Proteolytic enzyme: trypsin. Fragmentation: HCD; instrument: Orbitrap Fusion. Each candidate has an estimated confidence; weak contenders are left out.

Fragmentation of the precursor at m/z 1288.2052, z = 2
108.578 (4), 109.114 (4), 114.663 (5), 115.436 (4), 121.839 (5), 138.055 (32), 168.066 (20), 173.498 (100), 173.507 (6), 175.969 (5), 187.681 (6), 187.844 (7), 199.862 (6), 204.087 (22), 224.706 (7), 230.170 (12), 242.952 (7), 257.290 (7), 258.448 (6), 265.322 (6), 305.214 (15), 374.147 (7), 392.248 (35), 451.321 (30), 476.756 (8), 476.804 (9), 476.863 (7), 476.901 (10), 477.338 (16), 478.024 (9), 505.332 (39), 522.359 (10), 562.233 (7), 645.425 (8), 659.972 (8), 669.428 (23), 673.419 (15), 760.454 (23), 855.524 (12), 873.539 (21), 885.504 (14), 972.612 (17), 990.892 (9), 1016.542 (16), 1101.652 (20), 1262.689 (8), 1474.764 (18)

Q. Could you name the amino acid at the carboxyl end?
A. K (lysine).

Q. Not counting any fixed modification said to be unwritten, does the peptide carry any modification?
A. Yes, as follows: a TMTpro tag on the N-terminus and a TMTpro tag on K18.

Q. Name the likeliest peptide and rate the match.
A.
* [TMTpro]-SLPASLVEPDFVMTDFAK[TMTpro], probability 99%

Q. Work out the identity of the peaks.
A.
* 305.21 = intact tag
* 392.25 = b1
* 451.32 = y1
* 477.34 = a2
* 505.33 = b2
* 522.36 = y2
* 645.43 = a4
* 669.43 = y3
* 673.42 = b4
* 760.45 = b5
* 855.52 = b6-H2O
* 873.54 = b6
* 885.50 = y5
* 972.61 = b7
* 1016.54 = y6
* 1101.65 = b8
* 1262.69 = y8
* 1474.76 = y10

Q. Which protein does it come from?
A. Ubiquitin-like modifier-activating enzyme 1 (Uba1, Q02053), residues 305 to 322.

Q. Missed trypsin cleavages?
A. It has none.

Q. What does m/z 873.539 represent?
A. Assignment for m/z 873.539: b6, i.e. the first 6 residues (SLPASL), charge 1+.

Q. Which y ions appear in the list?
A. y1, y2, y3, y5, y6, y8 and y10.